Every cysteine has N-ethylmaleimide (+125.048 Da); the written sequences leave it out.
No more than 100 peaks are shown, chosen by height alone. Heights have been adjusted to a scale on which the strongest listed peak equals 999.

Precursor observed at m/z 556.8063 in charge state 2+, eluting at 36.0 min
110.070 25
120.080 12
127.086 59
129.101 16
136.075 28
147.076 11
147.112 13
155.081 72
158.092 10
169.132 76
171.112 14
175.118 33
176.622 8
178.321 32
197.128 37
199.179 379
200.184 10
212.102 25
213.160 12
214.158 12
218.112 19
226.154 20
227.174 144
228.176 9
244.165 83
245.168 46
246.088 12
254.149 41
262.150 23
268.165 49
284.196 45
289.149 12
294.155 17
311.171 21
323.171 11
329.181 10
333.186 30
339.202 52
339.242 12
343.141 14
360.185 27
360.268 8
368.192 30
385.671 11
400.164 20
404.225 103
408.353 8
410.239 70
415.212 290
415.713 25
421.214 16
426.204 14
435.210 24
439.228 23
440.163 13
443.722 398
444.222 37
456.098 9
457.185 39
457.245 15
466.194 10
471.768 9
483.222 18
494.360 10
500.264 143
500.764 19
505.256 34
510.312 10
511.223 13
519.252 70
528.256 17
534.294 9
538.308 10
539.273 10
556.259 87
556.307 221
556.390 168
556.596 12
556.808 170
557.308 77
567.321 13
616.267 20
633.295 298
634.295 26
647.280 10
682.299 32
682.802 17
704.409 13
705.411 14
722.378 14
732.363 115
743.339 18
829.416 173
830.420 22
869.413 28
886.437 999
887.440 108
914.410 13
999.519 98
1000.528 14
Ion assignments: 175.12 = y1, 262.15 = y2, 333.19 = y3, 404.23 = y4, 519.25 = y5, 633.30 = y6, 732.36 = y7, 829.42 = y8, 415.21 = y8(2+), 886.44 = y9, 443.72 = y9(2+), 999.52 = y10, 500.26 = y10(2+), 227.17 = b2, 284.20 = b3, 158.09 = y1-NH3, 616.27 = y6-NH3, 869.41 = y9-NH3, 435.21 = y9-NH3(2+), 199.18 = a2, 556.81 = parent(2+), 127.09 = internal-GP-CO, 155.08 = internal-GP, 169.13 = internal-PV-CO, 171.11 = internal-LG, 197.13 = internal-PV, 254.15 = internal-GPV, 268.17 = internal-LGP, 311.17 = internal-PVN, 368.19 = internal-GPVN, 200.18 = a2+i, 228.18 = b2+i, 415.71 = y8(2+)+i, 444.22 = y9(2+)+i, 500.76 = y10(2+)+i, 557.31 = parent(2+)+i, 634.30 = y6+i, 830.42 = y8+i, 887.44 = y9+i, 1000.53 = y10+i
Ranking:
1) ILGPVNDAASR (99%)
Monoisotopic mass: 1111.5986 Da | Mass error: -0.5 ppm | Intensity explained: 74% | Cleavages seen: 10 of 10 | Observed mass: 1111.598 Da | Order not fixed by the main ion series: none

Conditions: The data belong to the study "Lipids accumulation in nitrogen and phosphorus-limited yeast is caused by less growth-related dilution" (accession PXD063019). Species listed for the study: Yarrowia lipolytica and Rhodotorula toruloides. Experimental condition: strain: IFO0880; material: cells; method: label-free data-dependent acquisition, Orbitrap Fusion Lumos. The protease used was trypsin. Fragmentation type: HCD.